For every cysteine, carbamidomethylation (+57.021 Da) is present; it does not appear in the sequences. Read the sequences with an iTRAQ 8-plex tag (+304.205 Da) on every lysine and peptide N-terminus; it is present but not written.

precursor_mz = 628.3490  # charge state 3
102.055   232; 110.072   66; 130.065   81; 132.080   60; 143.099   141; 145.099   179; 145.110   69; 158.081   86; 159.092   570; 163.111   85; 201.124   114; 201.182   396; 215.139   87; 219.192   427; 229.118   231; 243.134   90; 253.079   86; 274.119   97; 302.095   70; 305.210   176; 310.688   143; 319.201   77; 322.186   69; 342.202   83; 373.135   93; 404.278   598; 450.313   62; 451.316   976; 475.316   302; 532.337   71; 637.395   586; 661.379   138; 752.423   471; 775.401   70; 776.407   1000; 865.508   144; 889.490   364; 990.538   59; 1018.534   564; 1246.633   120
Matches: {"VAGEDLEIDWK": "99%"}
Theoretical neutral mass: 1882.0298 Da; Bond coverage: 10 of 10; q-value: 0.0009; Source protein: Calpain B (C7M84_022082, A0A3R7NE38); Taxon: Penaeus vannamei; Neutral mass: 1882.025 Da
Explained peaks: 776.407 b_5 | 451.316 y_1 | 404.278 b_1 | 637.395 y_2 | 159.092 imm(W) | 1018.534 b_7 | 752.423 y_3 | 889.490 b_6 | 475.316 b_2 | 102.055 imm(E) | 229.118 internal DL | 305.210 whole tag | 865.508 y_4 | 310.688 y_2-NH3 2+ | 661.379 b_4 | 1246.633 b_9 | 201.124 internal DL-CO | 373.135 internal AGED | 243.134 internal LE | 215.139 internal LE-CO | 319.201 y_2 2+ | 532.337 b_3 | 302.095 internal GED | 990.538 a_7

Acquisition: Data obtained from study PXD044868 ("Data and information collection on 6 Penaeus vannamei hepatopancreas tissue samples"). Species of origin: Penaeus vannamei. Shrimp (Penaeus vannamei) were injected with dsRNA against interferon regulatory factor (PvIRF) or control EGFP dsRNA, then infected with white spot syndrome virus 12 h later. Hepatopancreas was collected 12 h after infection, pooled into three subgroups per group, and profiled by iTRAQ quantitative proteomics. Experimental condition: material: hepatopancreas; treatment: white spot syndrome virus infection; time: 12 h post infection. Proteins were cut into peptides with trypsin. Acquired on Q Exactive HF.